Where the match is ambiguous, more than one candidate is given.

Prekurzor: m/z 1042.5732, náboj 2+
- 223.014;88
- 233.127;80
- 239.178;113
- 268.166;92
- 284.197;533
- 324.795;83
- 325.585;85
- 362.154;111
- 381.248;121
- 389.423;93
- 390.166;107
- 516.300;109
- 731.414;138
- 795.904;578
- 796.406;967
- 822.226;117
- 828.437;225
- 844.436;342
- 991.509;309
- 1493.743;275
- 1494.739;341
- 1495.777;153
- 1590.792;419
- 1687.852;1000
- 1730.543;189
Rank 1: GIILPPPYEIYPYFFVR
How sure: highly likely, 90%
PTMs: none; Molecular formula: C107H150N20O23; Intensity explained: 76%; Source protein: Basic juvenile hormone-suppressible protein 2-like (LOC113516016, A0A6J1WMG8); Observed mass: 2083.132 Da
Identified fragments:
  1687.852 y13
  796.406 y12(2+)+i
  795.904 y12(2+)
  284.197 b3
  1590.792 y12
  844.436 y13(2+)
  1494.739 y11+i
  991.509 y7
  1493.743 y11
  828.437 y6
  390.166 int PYE

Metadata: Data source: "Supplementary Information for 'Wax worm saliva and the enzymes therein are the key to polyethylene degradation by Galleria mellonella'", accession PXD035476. Source species: Galleria mellonella. Saliva diluted in Tris-Cl/NaCl/DTT/glycerol buffer; tryptic peptides separated on Easy-nLC 1000 with PepMap C18 (15 cm), 60 min gradient; Q Exactive HF, data-dependent top-15 HCD, positive mode; Sequest/Proteome Discoverer search. Recorded for this sample: material: saliva; time: larva; medium: beeswax. Proteins were subjected to digestion with trypsin. The data come from Q Exactive HF.